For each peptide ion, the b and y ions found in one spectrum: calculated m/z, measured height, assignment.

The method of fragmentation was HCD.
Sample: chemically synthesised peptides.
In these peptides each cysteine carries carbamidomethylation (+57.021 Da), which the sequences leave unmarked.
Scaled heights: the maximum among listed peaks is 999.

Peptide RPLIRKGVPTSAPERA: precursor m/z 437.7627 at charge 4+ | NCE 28
• 236.629 , 598 = y4 2+
• 246.156 , 31 = y2
• 254.161 , 1 = b2
• 272.148 , 53 = y5 2+
• 307.543 , 5 = b8 3+
• 315.664 , 4 = y6 2+
• 318.719 , 4 = b5 2+
• 339.894 , 93 = b9 3+
• 367.245 , 6 = b3
• 373.577 , 167 = b10 3+
• 375.199 , 90 = y3
• 382.766 , 3 = b6 2+
• 402.587 , 111 = b11 3+
• 414.714 , 20 = y8 2+
• 426.266 , 105 = b12 3+
• 460.811 , 149 = b8 2+
• 472.251 , 999 = y4
• 480.329 , 3 = b4
• 509.338 , 5 = b9 2+
• 543.289 , 112 = y5
• 559.861 , 71 = b10 2+
• 603.378 , 153 = b11 2+
• 630.321 , 160 = y6
• 638.896 , 98 = b12 2+
• 731.368 , 22 = y7
• 828.421 , 2 = y8

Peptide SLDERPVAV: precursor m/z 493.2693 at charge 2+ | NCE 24
• 118.086 , 116 = y1
• 189.123 , 160 = y2
• 201.123 , 329 = b2
• 288.192 , 4 = y3
• 301.151 , 1 = b5 2+
• 316.150 , 59 = b3
• 349.677 , 12 = b6 2+
• 385.245 , 27 = y4
• 393.211 , 8 = y7 2+
• 399.211 , 37 = b7 2+
• 434.730 , 165 = b8 2+
• 445.193 , 10 = b4
• 449.753 , 38 = y8 2+
• 541.346 , 49 = y5
• 601.294 , 60 = b5
• 670.388 , 132 = y6
• 698.347 , 5 = b6
• 785.415 , 999 = y7
• 797.415 , 232 = b7
• 868.452 , 213 = b8
• 898.499 , 10 = y8

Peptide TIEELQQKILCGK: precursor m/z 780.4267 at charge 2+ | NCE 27
• 147.113 , 97 = y1
• 204.134 , 347 = y2
• 215.139 , 414 = b2
• 344.182 , 201 = b3
• 364.165 , 586 = y3
• 473.224 , 344 = b4
• 477.249 , 451 = y4
• 544.318 , 137 = y9 2+
• 586.308 , 132 = b5
• 590.333 , 243 = y5
• 608.840 , 286 = y10 2+
• 673.361 , 999 = y11 2+
• 714.367 , 79 = b6
• 718.428 , 255 = y6
• 729.903 , 99 = y12 2+
• 842.425 , 104 = b7
• 846.487 , 279 = y7
• 970.520 , 88 = b8
• 974.545 , 417 = y8
• 1083.604 , 366 = b9
• 1087.629 , 373 = y9
• 1196.688 , 278 = b10
• 1216.672 , 304 = y10
• 1345.714 , 416 = y11
• 1356.719 , 80 = b11

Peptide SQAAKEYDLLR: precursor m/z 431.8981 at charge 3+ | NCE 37
• 175.119 , 515 = y1
• 201.147 , 19 = y3 2+
• 216.098 , 313 = b2
• 287.135 , 67 = b3
• 288.203 , 235 = y2
• 358.172 , 20 = b4
• 401.287 , 745 = y3
• 468.761 , 115 = y7 2+
• 504.280 , 32 = y8 2+
• 516.314 , 420 = y4
• 539.798 , 26 = y9 2+
• 615.310 , 16 = b6
• 679.377 , 759 = y5
• 808.420 , 999 = y6
• 893.400 , 8 = b8
• 936.515 , 163 = y7
• 1007.552 , 40 = y8

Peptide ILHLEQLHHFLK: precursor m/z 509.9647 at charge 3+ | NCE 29
• 147.113 , 351 = y1
• 204.136 , 54 = y3 2+
• 227.175 , 211 = b2
• 260.197 , 52 = y2
• 364.234 , 189 = b3
• 407.265 , 85 = y3
• 526.288 , 110 = y8 2+
• 544.324 , 102 = y4
• 561.314 , 146 = b9 2+
• 582.830 , 298 = y9 2+
• 634.849 , 267 = b10 2+
• 651.359 , 999 = y10 2+
• 681.383 , 146 = y5
• 691.391 , 200 = b11 2+
• 707.901 , 166 = y11 2+
• 1051.568 , 69 = y8

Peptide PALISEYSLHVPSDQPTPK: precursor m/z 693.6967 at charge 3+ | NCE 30
• 147.113 , 43 = y1
• 169.097 , 609 = b2
• 244.166 , 283 = y2
• 282.181 , 546 = b3
• 345.213 , 18 = y3
• 395.265 , 109 = b4
• 435.222 , 69 = y8 2+
• 442.266 , 93 = y4
• 482.297 , 25 = b5
• 484.756 , 12 = y9 2+
• 553.285 , 137 = y10 2+
• 556.293 , 393 = b10 2+
• 570.325 , 90 = y5
• 605.827 , 91 = b11 2+
• 609.828 , 16 = y11 2+
• 611.340 , 27 = b6
• 653.344 , 37 = y12 2+
• 685.352 , 34 = y6
• 734.875 , 74 = y13 2+
• 755.383 , 24 = b14 2+
• 772.384 , 36 = y7
• 774.403 , 33 = b7
• 799.396 , 42 = y14 2+
• 819.412 , 22 = b15 2+
• 842.912 , 316 = y15 2+
• 861.435 , 43 = b8
• 869.436 , 999 = y8
• 899.455 , 218 = y16 2+
• 918.462 , 13 = b17 2+
• 955.997 , 213 = y17 2+
• 968.505 , 166 = y9
• 974.519 , 31 = b9
• 991.515 , 142 = y18 2+
• 1105.564 , 106 = y10
• 1111.578 , 32 = b10
• 1210.647 , 19 = b11
• 1218.648 , 12 = y11
• 1305.680 , 24 = y12

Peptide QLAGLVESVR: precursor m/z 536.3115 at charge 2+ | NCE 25
• 175.119 , 56 = y1
• 242.150 , 390 = b2
• 274.187 , 30 = y2
• 295.169 , 43 = y5 2+
• 313.187 , 142 = b3
• 351.711 , 48 = y6 2+
• 361.219 , 185 = y3
• 370.208 , 27 = b4
• 380.222 , 33 = y7 2+
• 415.740 , 131 = y8 2+
• 472.282 , 14 = y9 2+
• 483.293 , 38 = b5
• 490.262 , 650 = y4
• 582.361 , 16 = b6
• 589.330 , 999 = y5
• 702.414 , 148 = y6
• 711.404 , 4 = b7
• 759.436 , 459 = y7
• 798.436 , 1 = b8
• 830.473 , 807 = y8
• 897.504 , 1 = b9
• 943.557 , 37 = y9

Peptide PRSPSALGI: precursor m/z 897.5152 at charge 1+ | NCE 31
• 254.161 , 999 = b2
• 341.193 , 571 = b3
• 525.278 , 126 = b5
• 557.329 , 320 = y6
• 644.361 , 332 = y7
• 709.399 , 133 = b7
• 766.421 , 367 = b8
• 800.462 , 121 = y8

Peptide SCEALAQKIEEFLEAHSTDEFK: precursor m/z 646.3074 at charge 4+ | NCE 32
• 147.113 , 476 = y1
• 248.070 , 999 = b2
• 294.181 , 648 = y2
• 377.113 , 433 = b3
• 423.224 , 153 = y3
• 432.198 , 413 = y7 2+
• 448.150 , 219 = b4
• 467.717 , 207 = y8 2+
• 532.238 , 137 = y9 2+
• 639.298 , 205 = y5
• 662.314 , 152 = y11 2+
• 674.665 , 481 = y17 3+
• 712.360 , 538 = y18 3+
• 726.330 , 538 = y6
• 726.836 , 190 = y12 2+
• 736.039 , 842 = y19 3+
• 779.053 , 863 = y20 3+
• 791.357 , 328 = y13 2+
• 847.899 , 583 = y14 2+
• 863.389 , 424 = y7
• 911.947 , 390 = y15 2+
• 934.427 , 270 = y8
• 1011.494 , 213 = y17 2+
• 1063.469 , 327 = y9

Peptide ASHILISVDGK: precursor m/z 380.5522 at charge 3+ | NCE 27
• 147.113 , 226 = y1
• 159.076 , 14 = b2
• 204.134 , 472 = y2
• 209.618 , 28 = y4 2+
• 253.134 , 60 = y5 2+
• 296.135 , 328 = b3
• 319.161 , 696 = y3
• 409.219 , 585 = b4
• 418.230 , 239 = y4
• 505.262 , 999 = y5
• 522.303 , 713 = b5
• 618.346 , 110 = y6
• 635.388 , 76 = b6
• 722.420 , 32 = b7

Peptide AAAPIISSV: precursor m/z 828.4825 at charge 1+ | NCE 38
• 118.086 , 45 = y1
• 143.081 , 402 = b2
• 205.118 , 400 = y2
• 214.119 , 515 = b3
• 292.150 , 172 = y3
• 311.171 , 999 = b4
• 405.234 , 67 = y4
• 424.255 , 385 = b5
• 537.340 , 69 = b6
• 615.371 , 88 = y6

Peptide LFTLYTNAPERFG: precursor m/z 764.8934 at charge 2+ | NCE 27
• 223.108 , 28 = y2
• 261.160 , 496 = b2
• 362.207 , 594 = b3
• 379.209 , 109 = y3
• 446.220 , 7 = y8 2+
• 475.292 , 85 = b4
• 508.251 , 35 = y4
• 527.751 , 51 = y9 2+
• 584.293 , 23 = y10 2+
• 605.304 , 905 = y5
• 634.817 , 51 = y11 2+
• 638.355 , 56 = b5
• 653.843 , 20 = b11 2+
• 676.341 , 332 = y6
• 708.351 , 25 = y12 2+
• 727.377 , 8 = b12 2+
• 739.403 , 27 = b6
• 790.384 , 481 = y7
• 853.445 , 14 = b7
• 891.432 , 963 = y8
• 924.483 , 68 = b8
• 1054.495 , 999 = y9
• 1150.578 , 18 = b10
• 1167.579 , 293 = y10
• 1268.627 , 450 = y11
• 1306.679 , 11 = b11
• 1415.695 , 29 = y12

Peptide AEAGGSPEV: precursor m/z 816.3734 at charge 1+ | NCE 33
• 118.086 , 3 = y1
• 201.087 , 94 = b2
• 247.129 , 67 = y2
• 272.124 , 40 = b3
• 329.146 , 21 = b4
• 344.182 , 999 = y3
• 386.167 , 18 = b5
• 431.214 , 83 = y4
• 473.199 , 55 = b6
• 488.235 , 5 = y5
• 545.257 , 7 = y6
• 570.252 , 8 = b7
• 616.294 , 20 = y7
• 699.294 , 15 = b8